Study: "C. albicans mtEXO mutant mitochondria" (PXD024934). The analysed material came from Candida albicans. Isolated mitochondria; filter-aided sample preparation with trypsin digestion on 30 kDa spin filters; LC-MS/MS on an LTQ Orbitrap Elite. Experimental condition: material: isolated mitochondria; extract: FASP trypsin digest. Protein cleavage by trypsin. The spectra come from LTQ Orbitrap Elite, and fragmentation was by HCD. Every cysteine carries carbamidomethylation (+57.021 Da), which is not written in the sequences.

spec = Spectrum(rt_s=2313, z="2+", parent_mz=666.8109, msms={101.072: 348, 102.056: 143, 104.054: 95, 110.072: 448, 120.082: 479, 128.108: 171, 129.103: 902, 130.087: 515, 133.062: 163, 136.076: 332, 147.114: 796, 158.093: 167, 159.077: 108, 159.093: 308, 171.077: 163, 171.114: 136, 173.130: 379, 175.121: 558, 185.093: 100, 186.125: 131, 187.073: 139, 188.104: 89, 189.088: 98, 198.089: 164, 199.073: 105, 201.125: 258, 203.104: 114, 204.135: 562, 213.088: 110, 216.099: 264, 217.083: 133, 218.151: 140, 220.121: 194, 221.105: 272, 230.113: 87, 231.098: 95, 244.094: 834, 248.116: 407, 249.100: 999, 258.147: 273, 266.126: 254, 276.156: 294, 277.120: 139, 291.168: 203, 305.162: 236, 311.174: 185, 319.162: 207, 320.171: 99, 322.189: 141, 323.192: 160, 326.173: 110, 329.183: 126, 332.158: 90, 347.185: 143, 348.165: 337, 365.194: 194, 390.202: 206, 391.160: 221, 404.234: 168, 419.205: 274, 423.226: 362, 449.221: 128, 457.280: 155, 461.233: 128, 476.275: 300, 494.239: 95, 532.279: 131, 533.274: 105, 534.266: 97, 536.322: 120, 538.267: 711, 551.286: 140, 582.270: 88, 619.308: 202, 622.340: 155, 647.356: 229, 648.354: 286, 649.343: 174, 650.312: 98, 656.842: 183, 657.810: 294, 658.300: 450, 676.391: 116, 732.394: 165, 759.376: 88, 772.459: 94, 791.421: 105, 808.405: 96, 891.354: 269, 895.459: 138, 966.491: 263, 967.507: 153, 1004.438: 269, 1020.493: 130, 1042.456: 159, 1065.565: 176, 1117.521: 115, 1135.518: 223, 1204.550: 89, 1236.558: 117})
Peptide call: QSIICTTTDSGK, carrying a sodium ion in place of a proton (+21.982 Da) at an undetermined site [0.90]
Source protein: Uncharacterized protein (CAALFM_C602530CA, Q5AC28)
Location: 99-110
Taxon: Candida albicans
Observed mass: 1331.607 Da
Marked peaks: 101.072 [a1+], 129.103 [y1-H2O+], 130.087 [y1-NH3+], 147.114 [y1+], 186.125 [y2-H2O+], 188.104 [a2+], 198.089 [b2-H2O+], 199.073 [b2-NH3+], 204.135 [y2+], 216.099 [b2+], 291.168 [y3+], 311.174 [b3-H2O+], 329.183 [b3+], 657.810 [precursor-H2O++], 658.300 [precursor-NH3++], 891.354 [y8+], 1004.438 [y9+], 1042.456 [b9+], 1117.521 [y10+], 1204.550 [y11+]